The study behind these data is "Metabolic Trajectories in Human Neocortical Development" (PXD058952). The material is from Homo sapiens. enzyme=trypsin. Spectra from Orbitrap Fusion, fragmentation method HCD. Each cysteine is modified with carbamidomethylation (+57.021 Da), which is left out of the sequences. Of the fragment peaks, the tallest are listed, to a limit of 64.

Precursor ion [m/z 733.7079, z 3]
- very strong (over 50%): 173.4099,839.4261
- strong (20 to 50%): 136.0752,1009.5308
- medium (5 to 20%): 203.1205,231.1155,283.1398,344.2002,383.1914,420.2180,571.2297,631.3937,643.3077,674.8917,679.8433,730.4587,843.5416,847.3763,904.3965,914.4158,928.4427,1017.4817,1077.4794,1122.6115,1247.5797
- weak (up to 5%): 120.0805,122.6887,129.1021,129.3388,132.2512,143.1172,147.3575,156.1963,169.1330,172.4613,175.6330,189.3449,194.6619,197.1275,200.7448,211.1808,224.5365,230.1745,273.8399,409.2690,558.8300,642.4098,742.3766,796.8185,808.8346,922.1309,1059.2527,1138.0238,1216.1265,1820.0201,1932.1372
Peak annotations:
| m/z | ion |
|---|---|
| 643.3077 | y5 |
| 742.3766 | y6 +V |
| 839.4261 | y7 +P |
| 420.2180 | y7++ |
| 1009.5308 | y9 +GL |
| 1122.6115 | y10 +L |
| 928.4427 | y16++ |
| 231.1155 | b2 +VM |
| 344.2002 | b3 +L |
| 914.4158 | b8 |
| 1077.4794 | b9 +Y |
| 1247.5797 | b11 +LG |
| 129.1021 | y1-H2O |
| 203.1205 | a2 |
| 169.1330 | int. PV-CO |
| 197.1275 | int. PV |
| 283.1398 | int. PGQ |
| 383.1914 | int. PVAD |
| 571.2297 | int. PGQCQ |
| 120.0805 | immonium F |
| 136.0752 | immonium Y |
Best candidate: VMLPGQCQYLGLPVADYFK
Reliability: high
Modified residues: only the fixed ones; Calculated mass: 2198.0904 Da; Error: +5.2 ppm; Explained intensity: 48%; Cleavages seen: 9 of 18; Source protein: ERI1 exoribonuclease 3 (ERI3, O43414); Residues: 252-270; Protein's organism: Homo sapiens; Residues the ladder does not order: V1-M2, P4-Q8, A15-K19